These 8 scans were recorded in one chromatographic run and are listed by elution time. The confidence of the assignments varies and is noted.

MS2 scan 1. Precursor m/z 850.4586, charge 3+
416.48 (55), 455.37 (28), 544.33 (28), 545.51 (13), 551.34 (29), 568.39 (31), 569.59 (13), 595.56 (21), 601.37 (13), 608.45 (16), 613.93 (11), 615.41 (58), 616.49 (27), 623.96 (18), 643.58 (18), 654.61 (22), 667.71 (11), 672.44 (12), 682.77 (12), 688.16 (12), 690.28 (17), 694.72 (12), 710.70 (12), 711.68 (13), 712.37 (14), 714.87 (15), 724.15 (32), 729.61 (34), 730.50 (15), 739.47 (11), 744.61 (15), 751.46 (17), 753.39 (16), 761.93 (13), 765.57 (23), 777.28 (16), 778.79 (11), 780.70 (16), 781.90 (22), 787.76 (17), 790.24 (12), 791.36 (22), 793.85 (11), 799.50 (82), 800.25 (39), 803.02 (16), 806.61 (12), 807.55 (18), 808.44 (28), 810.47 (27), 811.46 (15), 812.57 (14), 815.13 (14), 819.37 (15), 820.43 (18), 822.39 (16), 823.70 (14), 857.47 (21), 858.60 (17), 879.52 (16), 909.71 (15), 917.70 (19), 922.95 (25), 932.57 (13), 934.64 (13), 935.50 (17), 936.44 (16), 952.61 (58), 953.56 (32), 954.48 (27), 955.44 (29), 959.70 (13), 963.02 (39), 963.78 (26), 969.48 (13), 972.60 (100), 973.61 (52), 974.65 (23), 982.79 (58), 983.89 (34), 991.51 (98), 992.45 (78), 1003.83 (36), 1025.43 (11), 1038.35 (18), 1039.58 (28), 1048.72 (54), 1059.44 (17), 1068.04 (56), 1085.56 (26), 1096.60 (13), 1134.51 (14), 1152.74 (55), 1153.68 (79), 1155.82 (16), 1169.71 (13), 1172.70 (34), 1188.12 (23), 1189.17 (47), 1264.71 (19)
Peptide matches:
- AVLK[+43.0058]IGPTEPSQLSIDQNAQGLAR	probable
- [+43.0058]-AVLKIGPTEPSQLSIDQNAQGLAR	outside chance
These differ only in where the modification sits.
Matched peaks for the first candidate:
972.60 y9
991.51 y19^2+
799.50 y15^2+
615.41 y6
952.61 b9
1068.04 b20^2+
416.48 y4
1152.74 b22^2+
973.61 y9 13C
963.02 y18^2+
1003.83 b19^2+
1172.70 y11
729.61 y7
953.56 b9 13C
724.15 b14-H2O^2+
568.39 b5
544.33 y5
455.37 b4
616.49 y6 13C
1085.56 y10
857.47 y8
1264.71 b12
643.58 y12^2+
608.45 b6-NH3
730.50 y7 13C
545.51 y5 13C
934.64 b9-H2O
806.61 b8-NH3

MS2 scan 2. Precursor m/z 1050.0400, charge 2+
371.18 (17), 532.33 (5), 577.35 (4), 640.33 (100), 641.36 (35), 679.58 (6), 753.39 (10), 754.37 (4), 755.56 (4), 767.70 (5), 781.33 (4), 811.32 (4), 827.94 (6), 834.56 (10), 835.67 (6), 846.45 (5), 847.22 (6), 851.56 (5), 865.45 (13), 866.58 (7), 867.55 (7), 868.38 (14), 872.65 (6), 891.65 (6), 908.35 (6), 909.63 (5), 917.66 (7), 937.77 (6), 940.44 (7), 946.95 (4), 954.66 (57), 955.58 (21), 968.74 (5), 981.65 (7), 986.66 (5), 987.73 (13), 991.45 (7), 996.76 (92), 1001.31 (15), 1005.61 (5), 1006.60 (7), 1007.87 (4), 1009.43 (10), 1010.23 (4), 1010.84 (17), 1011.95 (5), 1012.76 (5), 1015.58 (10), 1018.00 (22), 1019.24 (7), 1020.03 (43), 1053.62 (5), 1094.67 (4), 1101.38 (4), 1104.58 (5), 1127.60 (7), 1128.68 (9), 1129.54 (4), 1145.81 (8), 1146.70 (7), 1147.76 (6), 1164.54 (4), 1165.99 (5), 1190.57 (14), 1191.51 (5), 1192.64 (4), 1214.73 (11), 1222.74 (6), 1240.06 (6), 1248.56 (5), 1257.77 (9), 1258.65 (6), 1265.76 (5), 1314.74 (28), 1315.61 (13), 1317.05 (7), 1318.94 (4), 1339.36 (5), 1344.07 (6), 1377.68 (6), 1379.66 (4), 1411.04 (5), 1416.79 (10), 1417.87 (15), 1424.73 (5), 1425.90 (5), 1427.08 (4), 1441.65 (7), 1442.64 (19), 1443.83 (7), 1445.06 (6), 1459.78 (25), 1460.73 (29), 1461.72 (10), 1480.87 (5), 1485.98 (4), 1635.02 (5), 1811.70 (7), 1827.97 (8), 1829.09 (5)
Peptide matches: none found

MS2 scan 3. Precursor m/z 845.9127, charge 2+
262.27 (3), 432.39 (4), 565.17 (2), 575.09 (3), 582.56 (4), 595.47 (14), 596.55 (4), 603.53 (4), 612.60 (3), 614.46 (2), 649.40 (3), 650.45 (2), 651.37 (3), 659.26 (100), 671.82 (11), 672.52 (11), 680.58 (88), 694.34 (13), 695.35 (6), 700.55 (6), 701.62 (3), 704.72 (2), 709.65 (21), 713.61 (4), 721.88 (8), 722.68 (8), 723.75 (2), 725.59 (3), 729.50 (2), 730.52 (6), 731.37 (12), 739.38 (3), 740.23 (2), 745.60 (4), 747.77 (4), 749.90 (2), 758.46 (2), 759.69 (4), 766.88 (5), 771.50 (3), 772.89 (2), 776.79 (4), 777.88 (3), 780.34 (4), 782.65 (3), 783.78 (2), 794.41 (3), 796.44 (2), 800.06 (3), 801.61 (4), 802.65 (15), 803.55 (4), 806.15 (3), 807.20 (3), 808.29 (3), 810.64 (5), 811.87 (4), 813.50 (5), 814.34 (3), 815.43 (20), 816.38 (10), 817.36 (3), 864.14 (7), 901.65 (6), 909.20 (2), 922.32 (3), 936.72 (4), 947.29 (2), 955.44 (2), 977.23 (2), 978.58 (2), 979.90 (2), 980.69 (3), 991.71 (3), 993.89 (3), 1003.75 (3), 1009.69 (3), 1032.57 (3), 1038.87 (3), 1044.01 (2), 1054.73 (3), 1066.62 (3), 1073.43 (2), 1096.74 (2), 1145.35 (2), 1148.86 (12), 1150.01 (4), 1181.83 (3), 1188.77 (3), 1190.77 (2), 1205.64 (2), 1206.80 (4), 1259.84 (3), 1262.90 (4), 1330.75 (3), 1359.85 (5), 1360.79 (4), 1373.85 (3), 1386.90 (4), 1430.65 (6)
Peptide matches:
- DDTPGGPWK[+43.0058]VYAVSR	probable
Matched peaks:
680.58 y12^2+
595.47 y5
694.34 y6
1148.86 y9
731.37 y13^2+
695.35 y6 13C
1359.85 y12
432.39 y4
1360.79 y12 13C
596.55 y5 13C
1150.01 y9 13C
1262.90 y11
262.27 y2
1330.75 b12
1188.77 y10-NH3
1096.74 b10

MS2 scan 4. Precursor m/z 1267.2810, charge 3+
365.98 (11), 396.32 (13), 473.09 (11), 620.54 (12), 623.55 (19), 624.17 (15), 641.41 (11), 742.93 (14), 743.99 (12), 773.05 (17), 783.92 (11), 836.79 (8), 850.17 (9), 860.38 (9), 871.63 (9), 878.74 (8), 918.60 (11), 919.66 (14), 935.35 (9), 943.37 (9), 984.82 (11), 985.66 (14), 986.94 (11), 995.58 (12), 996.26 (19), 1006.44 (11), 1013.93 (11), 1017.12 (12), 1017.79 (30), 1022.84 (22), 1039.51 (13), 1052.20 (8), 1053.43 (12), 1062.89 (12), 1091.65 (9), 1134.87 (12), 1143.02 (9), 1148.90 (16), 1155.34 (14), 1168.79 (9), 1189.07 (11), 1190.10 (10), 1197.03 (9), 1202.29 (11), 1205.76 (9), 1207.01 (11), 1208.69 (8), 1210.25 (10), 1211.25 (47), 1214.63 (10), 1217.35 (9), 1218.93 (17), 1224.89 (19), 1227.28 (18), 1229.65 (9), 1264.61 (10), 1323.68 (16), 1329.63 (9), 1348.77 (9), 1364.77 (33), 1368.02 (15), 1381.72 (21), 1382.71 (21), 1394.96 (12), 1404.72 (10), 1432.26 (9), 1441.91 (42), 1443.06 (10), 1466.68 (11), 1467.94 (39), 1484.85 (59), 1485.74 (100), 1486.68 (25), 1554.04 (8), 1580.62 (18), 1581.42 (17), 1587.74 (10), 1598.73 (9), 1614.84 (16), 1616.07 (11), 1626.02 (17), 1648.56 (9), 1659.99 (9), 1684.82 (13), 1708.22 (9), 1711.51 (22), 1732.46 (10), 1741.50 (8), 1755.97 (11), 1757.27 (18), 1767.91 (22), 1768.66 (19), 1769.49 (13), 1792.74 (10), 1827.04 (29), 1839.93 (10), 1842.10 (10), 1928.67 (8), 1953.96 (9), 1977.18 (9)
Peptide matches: none found

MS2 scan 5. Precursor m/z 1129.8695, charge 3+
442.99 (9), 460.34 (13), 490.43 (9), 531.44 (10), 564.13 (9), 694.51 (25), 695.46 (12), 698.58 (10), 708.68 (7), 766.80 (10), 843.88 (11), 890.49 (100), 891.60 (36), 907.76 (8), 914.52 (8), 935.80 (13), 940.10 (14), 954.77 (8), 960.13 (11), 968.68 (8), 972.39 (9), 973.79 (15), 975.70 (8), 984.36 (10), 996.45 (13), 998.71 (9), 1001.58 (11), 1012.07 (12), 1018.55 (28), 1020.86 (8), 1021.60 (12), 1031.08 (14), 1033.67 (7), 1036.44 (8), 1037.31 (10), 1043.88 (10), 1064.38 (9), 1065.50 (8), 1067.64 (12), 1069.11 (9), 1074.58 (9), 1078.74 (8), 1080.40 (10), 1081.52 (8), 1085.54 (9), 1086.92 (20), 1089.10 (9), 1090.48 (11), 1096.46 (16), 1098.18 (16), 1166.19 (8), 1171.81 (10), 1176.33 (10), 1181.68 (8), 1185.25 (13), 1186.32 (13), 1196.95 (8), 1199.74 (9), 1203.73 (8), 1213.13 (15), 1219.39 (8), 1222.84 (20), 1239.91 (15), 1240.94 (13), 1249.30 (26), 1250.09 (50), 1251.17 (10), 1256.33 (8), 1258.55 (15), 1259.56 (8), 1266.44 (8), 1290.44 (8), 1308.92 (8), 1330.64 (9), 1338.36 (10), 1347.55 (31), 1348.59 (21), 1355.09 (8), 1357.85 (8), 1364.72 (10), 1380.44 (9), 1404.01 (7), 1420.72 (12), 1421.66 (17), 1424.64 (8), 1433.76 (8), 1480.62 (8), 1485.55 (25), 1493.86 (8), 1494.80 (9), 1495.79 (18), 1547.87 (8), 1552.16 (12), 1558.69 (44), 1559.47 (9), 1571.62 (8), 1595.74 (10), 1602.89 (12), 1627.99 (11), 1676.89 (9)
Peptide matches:
- DIGRDVDVESSSATLMETEEGFQPVFFQPR as its M+1 isotope	probable
Matched peaks:
890.49 y7
1250.09 y22-H2O^2+
1558.69 b28^2+
891.60 y7 13C
1347.55 b25^2+
1018.55 y8 or b19^2+
1249.30 b23^2+
694.51 y5
1222.84 y10
1185.25 b22^2+
695.46 y5 13C
1420.72 b26^2+
1676.89 b16
1064.38 y18^2+
1308.92 y23^2+

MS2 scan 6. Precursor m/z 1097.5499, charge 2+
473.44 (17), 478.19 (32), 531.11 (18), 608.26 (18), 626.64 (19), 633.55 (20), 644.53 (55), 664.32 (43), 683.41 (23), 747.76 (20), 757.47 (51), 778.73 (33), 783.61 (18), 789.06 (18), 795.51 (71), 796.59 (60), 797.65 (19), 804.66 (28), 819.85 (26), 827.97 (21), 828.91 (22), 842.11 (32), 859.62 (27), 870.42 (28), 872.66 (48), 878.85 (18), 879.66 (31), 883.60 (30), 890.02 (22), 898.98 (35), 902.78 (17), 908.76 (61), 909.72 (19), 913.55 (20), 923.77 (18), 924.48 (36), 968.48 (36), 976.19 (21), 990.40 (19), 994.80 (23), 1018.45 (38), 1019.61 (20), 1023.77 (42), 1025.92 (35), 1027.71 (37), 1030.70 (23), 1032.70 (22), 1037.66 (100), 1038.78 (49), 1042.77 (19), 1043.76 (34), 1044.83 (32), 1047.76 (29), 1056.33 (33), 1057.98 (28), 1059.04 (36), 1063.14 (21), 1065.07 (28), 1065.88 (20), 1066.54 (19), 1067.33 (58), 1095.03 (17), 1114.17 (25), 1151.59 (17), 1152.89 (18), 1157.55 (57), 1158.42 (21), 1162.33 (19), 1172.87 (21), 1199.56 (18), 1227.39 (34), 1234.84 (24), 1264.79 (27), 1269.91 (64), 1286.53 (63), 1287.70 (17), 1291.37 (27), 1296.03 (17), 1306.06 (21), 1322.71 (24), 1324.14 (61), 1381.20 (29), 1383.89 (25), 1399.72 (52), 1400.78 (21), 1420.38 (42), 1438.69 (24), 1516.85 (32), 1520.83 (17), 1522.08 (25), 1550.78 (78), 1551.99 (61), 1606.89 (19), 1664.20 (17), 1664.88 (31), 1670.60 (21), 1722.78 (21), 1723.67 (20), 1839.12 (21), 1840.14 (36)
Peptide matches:
- LEIPDGAVLENK[+43.0058]DINGPEDL	probable
Matched peaks:
1037.66 b10
1550.78 b14
795.51 b8
1286.53 y11
908.76 b9
1157.55 y10
644.53 y6
1399.72 y12
757.47 y7
1038.78 b10 13C
872.66 y8
1043.76 y9
1664.88 b15
1322.71 b12
1158.42 y10 13C
1400.78 y12 13C
1839.12 y17
909.72 b9 13C
1151.59 b11
1287.70 y11 13C
473.44 y4

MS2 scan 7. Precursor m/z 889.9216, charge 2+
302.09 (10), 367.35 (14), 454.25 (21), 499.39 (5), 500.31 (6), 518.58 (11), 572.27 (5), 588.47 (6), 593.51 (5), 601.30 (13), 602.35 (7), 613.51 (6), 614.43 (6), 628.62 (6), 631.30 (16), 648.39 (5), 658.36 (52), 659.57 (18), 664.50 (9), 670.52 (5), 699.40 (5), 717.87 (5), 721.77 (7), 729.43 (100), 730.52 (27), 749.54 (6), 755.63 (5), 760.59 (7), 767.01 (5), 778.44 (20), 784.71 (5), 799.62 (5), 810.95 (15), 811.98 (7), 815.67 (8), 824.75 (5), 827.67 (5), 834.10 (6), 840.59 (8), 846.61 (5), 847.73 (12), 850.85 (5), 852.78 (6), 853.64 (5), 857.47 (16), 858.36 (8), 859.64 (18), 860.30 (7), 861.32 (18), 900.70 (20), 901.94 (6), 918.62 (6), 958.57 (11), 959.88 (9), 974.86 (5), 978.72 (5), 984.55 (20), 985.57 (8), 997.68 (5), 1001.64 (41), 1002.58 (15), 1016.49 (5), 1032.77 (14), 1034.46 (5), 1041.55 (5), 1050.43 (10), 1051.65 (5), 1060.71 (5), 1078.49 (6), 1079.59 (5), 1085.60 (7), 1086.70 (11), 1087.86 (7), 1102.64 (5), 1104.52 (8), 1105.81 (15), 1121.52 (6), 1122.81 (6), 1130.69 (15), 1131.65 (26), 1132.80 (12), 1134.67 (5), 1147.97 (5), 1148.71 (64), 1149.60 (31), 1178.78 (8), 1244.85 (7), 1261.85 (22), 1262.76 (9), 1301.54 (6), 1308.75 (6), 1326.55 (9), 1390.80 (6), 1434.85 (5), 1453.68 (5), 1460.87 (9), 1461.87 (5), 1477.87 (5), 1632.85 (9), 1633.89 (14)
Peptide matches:
- DWSEIFTK[+43.0058]AGFSGYK	probable
Matched peaks:
729.43 y7
1148.71 y10
658.36 y6
1001.64 y9
1149.60 y10 13C
730.52 y7 13C
1131.65 y10-NH3
1261.85 y11
454.25 y4
984.55 y9-NH3
778.44 b6
900.70 y8
631.30 b5
1130.69 y10-H2O
1002.58 y9 13C
367.35 y3
601.30 y5
1132.80 y10-NH3 13C
1050.43 b8
302.09 b2
1460.87 y13-NH3
1262.76 y11 13C
1632.85 b14
1178.78 b10
985.57 y9-NH3 13C
1104.52 b9-NH3
760.59 b6-H2O
500.31 b4-H2O
1308.75 b11-NH3
613.51 b5-H2O
1121.52 b9
1390.80 y12
1461.87 y13-NH3 13C
1477.87 y13

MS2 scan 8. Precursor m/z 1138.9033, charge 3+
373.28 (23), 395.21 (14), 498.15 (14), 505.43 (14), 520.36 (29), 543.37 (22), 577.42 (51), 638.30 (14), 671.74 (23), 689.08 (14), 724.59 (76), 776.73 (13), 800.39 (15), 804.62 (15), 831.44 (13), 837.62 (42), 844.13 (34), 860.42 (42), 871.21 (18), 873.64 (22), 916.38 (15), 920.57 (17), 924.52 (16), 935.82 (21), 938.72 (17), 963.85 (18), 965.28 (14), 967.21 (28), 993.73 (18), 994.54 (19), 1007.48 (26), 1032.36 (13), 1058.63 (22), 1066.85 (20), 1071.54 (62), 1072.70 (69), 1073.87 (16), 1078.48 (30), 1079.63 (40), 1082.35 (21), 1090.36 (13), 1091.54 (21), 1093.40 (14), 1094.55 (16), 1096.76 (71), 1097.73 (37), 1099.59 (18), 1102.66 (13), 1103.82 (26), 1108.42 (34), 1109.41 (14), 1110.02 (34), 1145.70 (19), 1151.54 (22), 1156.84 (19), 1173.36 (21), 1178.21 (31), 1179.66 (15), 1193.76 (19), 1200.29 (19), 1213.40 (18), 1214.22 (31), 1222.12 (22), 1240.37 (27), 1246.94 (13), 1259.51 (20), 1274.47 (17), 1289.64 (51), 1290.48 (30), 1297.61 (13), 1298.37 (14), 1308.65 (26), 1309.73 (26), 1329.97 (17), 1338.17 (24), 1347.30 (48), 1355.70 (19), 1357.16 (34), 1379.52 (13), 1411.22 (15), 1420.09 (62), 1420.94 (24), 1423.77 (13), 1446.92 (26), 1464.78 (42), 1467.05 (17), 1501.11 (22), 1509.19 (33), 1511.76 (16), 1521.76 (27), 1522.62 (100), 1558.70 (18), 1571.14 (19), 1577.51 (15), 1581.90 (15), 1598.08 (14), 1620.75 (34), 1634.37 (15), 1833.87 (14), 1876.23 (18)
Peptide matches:
- M[+15.9949]QAPSK[+43.0058]DPTVPVISAPADLEEADGVLFGFPTR	uncertain
- [+43.0058]-M[+15.9949]QAPSKDPTVPVISAPADLEEADGVLFGFPTR	outside chance
These differ only in where the modification sits.
Matched peaks for the first candidate:
724.59 y6
1420.09 b27^2+
1289.64 b25^2+
577.42 y5
837.62 y7
1108.42 y10
1620.75 b31^2+
1357.16 y26^2+
520.36 y4
1521.76 b29^2+
1240.37 b24^2+
1308.65 y12
1309.73 y12 13C
373.28 y3
1151.54 y22^2+
993.73 y9
1179.66 y11
800.39 b7-NH3
1581.90 b15
1634.37 y31^2+
1833.87 y17
1109.41 y10 13C
1102.66 y21^2+
1423.77 b13

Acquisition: The study covers Triticum aestivum and [Pennisetum] glaucum subsp. monodii. The digest was prepared with trypsin. Spectra from LTQ Orbitrap Elite, fragmentation method CID. Fragment m/z values are accurate only to about 0.5.